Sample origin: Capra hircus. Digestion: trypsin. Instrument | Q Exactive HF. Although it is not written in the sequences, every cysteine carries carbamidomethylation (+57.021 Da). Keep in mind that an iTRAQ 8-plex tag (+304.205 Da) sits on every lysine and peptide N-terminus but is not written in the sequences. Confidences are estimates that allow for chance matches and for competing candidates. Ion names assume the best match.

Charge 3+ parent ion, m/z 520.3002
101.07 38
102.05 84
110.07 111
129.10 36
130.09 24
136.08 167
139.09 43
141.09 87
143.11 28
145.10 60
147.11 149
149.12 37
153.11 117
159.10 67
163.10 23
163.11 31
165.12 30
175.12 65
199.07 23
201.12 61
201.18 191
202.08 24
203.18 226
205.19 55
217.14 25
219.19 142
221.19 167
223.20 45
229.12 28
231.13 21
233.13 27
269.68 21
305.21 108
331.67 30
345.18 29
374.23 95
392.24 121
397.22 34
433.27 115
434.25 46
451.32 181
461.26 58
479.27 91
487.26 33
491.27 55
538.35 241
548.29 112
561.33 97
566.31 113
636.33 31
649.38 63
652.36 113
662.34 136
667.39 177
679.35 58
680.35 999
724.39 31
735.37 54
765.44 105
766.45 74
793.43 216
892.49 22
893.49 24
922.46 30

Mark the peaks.
m/z 451.32: y1
m/z 538.35: y2
m/z 269.68: y2++
m/z 667.39: y3
m/z 766.45: y4
m/z 392.24: b1
m/z 479.27: b2
m/z 566.31: b3
m/z 680.35: b4
m/z 793.43: b5
m/z 649.38: y3-H2O
m/z 548.29: b3-H2O
m/z 662.34: b4-H2O
m/z 652.36: a4
m/z 765.44: a5
m/z 202.08: int SN
m/z 102.05: imm(E)

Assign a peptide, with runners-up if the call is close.
SSSNIVESK
Estimated confidence: 0.99

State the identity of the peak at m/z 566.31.
The signal at m/z 566.31 corresponds to b3, namely the first 3 residues (SSS), charge 1+.

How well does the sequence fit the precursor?
Expected m/z 520.3014; deviation -2.3 ppm.

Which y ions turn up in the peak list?
y1, y2, y3 and y4.

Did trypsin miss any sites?
Missed sites: 0.